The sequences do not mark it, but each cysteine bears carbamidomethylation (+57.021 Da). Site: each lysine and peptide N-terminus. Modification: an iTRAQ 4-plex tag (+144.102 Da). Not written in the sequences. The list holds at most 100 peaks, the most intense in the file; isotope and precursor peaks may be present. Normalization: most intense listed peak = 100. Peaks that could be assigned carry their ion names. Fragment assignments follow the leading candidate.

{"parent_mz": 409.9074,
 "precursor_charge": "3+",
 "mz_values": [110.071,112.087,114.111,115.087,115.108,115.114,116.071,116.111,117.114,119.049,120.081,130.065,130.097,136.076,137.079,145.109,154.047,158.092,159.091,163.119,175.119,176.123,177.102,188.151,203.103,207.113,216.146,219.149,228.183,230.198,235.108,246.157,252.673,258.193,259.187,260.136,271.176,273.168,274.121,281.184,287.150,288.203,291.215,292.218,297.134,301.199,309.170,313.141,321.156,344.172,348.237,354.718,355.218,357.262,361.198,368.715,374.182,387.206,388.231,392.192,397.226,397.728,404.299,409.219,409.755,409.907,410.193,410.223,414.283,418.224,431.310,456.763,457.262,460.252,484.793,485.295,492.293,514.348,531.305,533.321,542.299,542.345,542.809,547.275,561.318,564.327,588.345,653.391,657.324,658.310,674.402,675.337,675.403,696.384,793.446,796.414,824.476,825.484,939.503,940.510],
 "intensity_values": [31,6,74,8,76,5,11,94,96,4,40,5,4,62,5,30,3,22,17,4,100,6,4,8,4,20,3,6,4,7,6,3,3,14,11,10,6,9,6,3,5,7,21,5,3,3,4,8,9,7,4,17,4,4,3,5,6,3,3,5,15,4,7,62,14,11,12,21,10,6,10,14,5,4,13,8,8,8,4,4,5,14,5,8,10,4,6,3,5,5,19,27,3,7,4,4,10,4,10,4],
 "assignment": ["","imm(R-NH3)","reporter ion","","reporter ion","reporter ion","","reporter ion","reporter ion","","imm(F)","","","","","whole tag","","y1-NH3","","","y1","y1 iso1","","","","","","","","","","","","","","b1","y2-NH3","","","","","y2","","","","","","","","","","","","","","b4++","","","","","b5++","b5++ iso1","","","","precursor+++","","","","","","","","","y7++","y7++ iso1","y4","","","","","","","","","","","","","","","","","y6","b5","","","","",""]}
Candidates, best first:
1. DKGFGFIR (confidence 99%)
Chemical formula: C52[13C]6H90N14[15N]2O13 | Share of listed intensity explained: 48% | Bond coverage: 6 of 7 | Source protein: Non-POU domain-containing octamer-binding protein (Nono, Q99K48) | Precursor neutral mass: 1226.700 Da

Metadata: Sample species: Mus musculus. Peptides were produced with trypsin as the protease. Data acquired on Q Exactive.